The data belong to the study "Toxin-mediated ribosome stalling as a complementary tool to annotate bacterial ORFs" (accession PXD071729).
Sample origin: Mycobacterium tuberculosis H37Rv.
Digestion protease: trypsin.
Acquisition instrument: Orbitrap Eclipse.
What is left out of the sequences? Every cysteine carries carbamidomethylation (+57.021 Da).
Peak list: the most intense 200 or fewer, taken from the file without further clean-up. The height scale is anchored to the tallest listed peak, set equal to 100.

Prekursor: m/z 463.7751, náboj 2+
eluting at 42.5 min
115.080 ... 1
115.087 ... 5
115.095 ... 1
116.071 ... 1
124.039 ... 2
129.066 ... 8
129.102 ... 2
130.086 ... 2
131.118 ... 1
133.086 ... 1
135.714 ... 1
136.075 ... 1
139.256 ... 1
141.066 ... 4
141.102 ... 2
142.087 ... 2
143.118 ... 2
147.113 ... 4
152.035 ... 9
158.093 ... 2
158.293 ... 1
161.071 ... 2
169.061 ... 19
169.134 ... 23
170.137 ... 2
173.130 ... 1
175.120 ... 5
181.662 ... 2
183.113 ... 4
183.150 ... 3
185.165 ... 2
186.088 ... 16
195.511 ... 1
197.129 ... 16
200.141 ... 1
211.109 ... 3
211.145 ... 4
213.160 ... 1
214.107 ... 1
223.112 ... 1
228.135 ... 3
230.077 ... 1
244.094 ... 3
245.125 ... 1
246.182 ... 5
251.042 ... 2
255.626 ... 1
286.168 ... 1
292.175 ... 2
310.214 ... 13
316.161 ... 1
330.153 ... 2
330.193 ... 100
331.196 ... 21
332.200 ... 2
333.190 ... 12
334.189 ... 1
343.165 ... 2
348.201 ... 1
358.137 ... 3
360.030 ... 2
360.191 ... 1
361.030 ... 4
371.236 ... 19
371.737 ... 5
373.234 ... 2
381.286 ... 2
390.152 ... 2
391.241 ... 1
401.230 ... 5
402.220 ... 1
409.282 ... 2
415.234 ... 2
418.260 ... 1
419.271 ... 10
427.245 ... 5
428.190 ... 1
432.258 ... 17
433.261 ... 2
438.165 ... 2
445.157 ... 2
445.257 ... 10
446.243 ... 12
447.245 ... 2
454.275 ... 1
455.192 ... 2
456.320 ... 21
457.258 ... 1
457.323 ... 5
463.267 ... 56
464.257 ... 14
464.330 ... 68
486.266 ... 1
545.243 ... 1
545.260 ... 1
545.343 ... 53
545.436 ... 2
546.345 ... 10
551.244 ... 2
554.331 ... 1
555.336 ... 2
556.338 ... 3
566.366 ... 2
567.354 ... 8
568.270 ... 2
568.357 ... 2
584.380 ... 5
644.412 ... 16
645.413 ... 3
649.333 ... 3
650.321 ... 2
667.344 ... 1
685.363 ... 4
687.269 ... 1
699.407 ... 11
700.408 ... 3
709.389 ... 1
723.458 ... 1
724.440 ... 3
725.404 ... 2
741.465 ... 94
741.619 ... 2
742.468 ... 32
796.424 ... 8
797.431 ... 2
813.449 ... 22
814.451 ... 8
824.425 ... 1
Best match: GQPVLVGTR
Conf.: 99%
Precursor error: +1.2 ppm | Explained intensity: 36% | Backbone bonds with an ion: 6 of 8 | Protein: Protein translocase subunit SecA 2 (secA2, P9WGP3) | Location: 472-480 | Organism: Mycobacterium tuberculosis
Matched peaks: 175.12 y1+ | 333.19 y3+ | 432.26 y4+ | 545.34 y5+ | 644.41 y6+ | 741.47 y7+ | 371.24 y7++ | 186.09 b2+ | 316.16 y3-NH3+ | 415.23 y4-NH3+ | 723.46 y7-H2O+ | 724.44 y7-NH3+ | 169.06 b2-NH3+ | 158.09 a2+ | 310.21 int PVL | 409.28 int PVLV | 567.35 int PVLVGT | 371.74 y7++ iso1 | 433.26 y4+ iso1 | 546.35 y5+ iso1 | 568.36 int PVLVGT iso1 | 645.41 y6+ iso1 | 742.47 y7+ iso1
Likely also present: INDQPLVK, 2+, precursor 463.77. Ions: 147.11 y1+ | 228.14 b2+ | 246.18 y2+ | 343.17 b3+ | 456.32 y4+ | 584.38 y5+ | 699.41 y6+ | 813.45 y7+